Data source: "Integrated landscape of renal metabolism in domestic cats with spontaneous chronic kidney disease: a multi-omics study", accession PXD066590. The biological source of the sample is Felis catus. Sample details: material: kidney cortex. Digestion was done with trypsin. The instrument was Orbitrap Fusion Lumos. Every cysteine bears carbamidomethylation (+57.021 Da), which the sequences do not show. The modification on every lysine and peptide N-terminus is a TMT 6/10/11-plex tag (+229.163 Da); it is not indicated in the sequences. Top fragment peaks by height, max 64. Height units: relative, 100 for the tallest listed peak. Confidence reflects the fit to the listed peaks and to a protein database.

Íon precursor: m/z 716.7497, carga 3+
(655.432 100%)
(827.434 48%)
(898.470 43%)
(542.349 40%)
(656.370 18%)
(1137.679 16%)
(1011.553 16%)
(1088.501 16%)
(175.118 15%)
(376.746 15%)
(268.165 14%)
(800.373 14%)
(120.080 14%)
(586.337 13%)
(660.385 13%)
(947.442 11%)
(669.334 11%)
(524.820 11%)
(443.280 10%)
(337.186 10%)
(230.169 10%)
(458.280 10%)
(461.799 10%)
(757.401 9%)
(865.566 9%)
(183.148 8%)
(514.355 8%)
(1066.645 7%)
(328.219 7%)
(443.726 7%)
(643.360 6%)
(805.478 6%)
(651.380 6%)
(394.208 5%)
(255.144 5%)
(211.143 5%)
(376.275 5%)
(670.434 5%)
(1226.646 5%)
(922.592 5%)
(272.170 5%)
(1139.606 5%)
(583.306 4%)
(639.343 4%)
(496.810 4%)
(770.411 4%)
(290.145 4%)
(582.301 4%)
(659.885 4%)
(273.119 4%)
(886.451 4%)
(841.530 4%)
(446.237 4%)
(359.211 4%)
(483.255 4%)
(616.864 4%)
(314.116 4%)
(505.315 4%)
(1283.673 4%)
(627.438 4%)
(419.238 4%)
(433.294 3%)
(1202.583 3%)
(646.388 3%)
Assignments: 175.118: y1 +R, 290.145: y2 +D, 446.237: y4 +GV, 656.370: y6 +PL, 770.411: y7 +N, 827.434: y8 +G, 898.470: y9 +A, 1011.553: y10 +I, 1139.606: y12 +GA, 1226.646: y13 +S, 1283.673: y14 +G, 443.280: b2 +VN, 542.349: b3 +V, 655.432: b4 +L, 865.566: b6 +PL, 922.592: b7 +G, 1066.645: b9 +SG, 1137.679: b10 +A, 273.119: y2-NH3, 639.343: y6-NH3, 514.355: a3, 627.438: a4, 183.148: internal-LP-CO, 211.143: internal-LP, 268.165: internal-PLG, 483.255: internal-PLGSGA, 230.169: cleaved tag
What it could be:
1) VNVLPLGSGAIAGNPLGVDR | 99%
PTMs: only the fixed ones
Elemental formula: C92[13C]4H163N26[15N]O28
Theoretical neutral mass: 2147.2265 Da
Mass error: +0.3 ppm
Explained intensity: 61%
Bonds covered: 15 of 19
Taxon: Felis catus